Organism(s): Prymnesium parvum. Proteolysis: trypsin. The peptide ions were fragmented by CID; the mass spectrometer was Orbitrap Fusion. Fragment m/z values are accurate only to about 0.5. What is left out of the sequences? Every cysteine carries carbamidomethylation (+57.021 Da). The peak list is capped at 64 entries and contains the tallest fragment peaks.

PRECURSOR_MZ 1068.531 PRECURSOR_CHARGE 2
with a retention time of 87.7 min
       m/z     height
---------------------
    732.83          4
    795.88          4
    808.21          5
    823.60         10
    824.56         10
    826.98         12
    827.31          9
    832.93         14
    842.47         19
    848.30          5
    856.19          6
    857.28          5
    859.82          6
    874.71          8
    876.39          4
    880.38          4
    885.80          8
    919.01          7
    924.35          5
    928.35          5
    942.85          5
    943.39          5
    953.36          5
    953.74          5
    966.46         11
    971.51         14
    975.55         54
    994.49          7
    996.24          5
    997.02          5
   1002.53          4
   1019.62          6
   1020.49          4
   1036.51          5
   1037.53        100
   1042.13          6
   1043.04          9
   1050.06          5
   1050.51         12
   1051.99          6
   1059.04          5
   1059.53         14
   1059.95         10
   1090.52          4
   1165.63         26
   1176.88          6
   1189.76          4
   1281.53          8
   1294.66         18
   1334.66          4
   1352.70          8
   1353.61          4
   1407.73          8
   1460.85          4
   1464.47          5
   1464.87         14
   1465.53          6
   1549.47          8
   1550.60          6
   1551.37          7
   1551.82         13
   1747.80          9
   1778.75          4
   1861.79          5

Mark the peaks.
1037.53  y10
1165.63  y11 +K
1294.66  y12 +E
1407.73  y13 +L
1464.87  y14 +G
1551.82  y15 +S
832.93  y16++ +L
919.01  y18++ +GD
975.55  y19++ +L
842.47  b9
971.51  b10 +E
1747.80  b17
1861.79  b18 +N
1019.62  y10-H2O
1059.53  precursor-H2O++

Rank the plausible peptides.
* ADLGDLSGLEKPGYTMVNGAK - 0.99